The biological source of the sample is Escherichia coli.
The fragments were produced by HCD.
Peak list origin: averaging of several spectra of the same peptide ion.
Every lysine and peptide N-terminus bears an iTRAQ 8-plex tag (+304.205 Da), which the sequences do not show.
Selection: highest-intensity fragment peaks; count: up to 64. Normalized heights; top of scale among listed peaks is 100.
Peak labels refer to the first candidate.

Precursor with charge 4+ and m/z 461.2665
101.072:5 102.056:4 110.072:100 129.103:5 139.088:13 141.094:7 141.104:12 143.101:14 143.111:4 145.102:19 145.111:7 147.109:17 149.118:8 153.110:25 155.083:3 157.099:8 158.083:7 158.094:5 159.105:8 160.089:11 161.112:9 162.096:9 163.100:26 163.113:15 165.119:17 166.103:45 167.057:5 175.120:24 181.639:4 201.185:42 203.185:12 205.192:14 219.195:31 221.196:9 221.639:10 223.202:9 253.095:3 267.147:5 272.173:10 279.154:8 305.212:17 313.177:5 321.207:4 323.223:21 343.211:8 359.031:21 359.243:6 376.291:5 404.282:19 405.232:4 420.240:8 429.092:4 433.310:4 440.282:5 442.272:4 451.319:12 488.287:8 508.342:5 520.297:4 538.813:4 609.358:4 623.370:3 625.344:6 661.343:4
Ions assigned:
| m/z | ion |
|---|---|
| 175.120 | y1 |
| 359.243 | y3 |
| 488.287 | y4 |
| 625.344 | y5 |
| 313.177 | y5^2 |
| 442.272 | b1 |
| 221.639 | b1^2 |
| 279.154 | b2^2 |
| 609.358 | b5^2 |
| 158.094 | y1-17 |
| 102.056 | imm E |
| 110.072 | imm H |
| 305.212 | intact tag |
Suggested sequence: HN(+0.98)KLDHEIAR
Posterior probability: 0.99
Mods: deamidation on N2; Bonds covered: 6 of 9; Protein: Uncharacterized protein YdcH (ydcH, P0ACW6); Species: Escherichia coli